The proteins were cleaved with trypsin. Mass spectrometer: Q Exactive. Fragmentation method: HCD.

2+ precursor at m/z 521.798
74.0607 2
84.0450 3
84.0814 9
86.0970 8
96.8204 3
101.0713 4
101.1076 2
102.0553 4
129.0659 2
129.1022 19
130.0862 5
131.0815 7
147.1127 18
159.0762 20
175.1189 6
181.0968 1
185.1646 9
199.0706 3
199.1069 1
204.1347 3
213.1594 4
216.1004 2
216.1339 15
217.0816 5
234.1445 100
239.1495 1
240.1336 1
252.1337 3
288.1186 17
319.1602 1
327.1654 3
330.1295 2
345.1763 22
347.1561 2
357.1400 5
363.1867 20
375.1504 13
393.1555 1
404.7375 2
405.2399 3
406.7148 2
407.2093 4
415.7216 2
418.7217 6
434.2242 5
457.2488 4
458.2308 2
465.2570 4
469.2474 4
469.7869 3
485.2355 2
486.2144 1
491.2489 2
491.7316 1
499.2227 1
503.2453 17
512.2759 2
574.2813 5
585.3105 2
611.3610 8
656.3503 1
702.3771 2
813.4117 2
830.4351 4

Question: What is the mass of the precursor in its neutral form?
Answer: A neutral mass of 1041.581 Da follows from (m/z − 1.00728) × 2.

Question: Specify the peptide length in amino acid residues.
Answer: Its length is 9 residues.

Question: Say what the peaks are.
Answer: 147.1127 -> y1 +K, 363.1867 -> y3 +SE, 574.2813 -> y5 +PN, 702.3771 -> y6 +K, 830.4351 -> y7 +Q, 415.7216 -> y7++, 465.2570 -> y8++ +V, 213.1594 -> b2 +IV, 129.1022 -> y1-H2O, 130.0862 -> y1-NH3, 345.1763 -> y3-H2O, 813.4117 -> y7-NH3, 406.7148 -> y7-H2O++, 407.2093 -> y7-NH3++, 185.1646 -> a2, 84.0450 -> imm E-H2O, 84.0814 -> imm K-NH3, 86.0970 -> imm L/I, 101.0713 -> imm Q, 101.1076 -> imm K, 102.0553 -> imm E

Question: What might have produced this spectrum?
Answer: IVQKPNSEK [high]